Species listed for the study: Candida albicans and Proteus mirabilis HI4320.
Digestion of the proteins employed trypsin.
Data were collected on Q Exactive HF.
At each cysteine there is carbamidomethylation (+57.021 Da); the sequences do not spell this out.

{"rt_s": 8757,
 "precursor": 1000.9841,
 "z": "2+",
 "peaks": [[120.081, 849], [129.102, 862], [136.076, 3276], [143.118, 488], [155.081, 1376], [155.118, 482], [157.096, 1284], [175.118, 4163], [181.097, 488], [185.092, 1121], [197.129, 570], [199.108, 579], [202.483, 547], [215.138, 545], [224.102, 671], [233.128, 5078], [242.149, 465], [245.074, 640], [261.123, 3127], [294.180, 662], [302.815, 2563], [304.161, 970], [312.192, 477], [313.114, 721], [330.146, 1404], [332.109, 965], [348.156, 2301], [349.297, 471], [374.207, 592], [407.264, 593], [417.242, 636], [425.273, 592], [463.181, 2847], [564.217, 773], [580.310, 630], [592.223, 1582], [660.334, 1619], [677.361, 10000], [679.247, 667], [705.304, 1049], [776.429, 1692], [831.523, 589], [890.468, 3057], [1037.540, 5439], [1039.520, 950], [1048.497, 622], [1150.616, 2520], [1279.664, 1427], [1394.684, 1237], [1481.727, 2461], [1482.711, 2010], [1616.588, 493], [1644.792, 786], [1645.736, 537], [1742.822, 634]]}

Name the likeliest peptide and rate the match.
ATSPYSDEIFNVPYIER
Assignment confidence: high, 99%
Other possibilities: -

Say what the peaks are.
| m/z | ion |
|---|---|
| 120.08 | F immonium |
| 136.08 | Y immonium |
| 155.08 | b2-H2O |
| 157.10 | internal SP-CO |
| 175.12 | y1 |
| 185.09 | internal SP |
| 197.13 | internal VP |
| 233.13 | internal PY-CO |
| 245.07 | internal DE |
| 261.12 | internal PY |
| 304.16 | y2 |
| 330.15 | internal SPY-H2O |
| 332.11 | internal SDE |
| 348.16 | internal SPY |
| 374.21 | internal PYI |
| 417.24 | y3 |
| 463.18 | internal PYSD |
| 580.31 | y4 |
| 592.22 | internal PYSDE |
| 660.33 | y5-NH3 |
| 677.36 | y5 |
| 705.30 | internal PYSDEI |
| 776.43 | y6 |
| 890.47 | y7 |
| 1037.54 | y8 |
| 1150.62 | y9 |
| 1279.66 | y10 |
| 1394.68 | y11 |
| 1481.73 | y12 |
| 1644.79 | y13 |

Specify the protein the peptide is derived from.
Restriction endonuclease (PMI3141, B4F0V4, Proteus mirabilis), residues 562 to 578.

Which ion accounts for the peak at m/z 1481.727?
Assignment for m/z 1481.727: y12, i.e. the last 12 residues (SDEIFNVPYIER), charge 1+.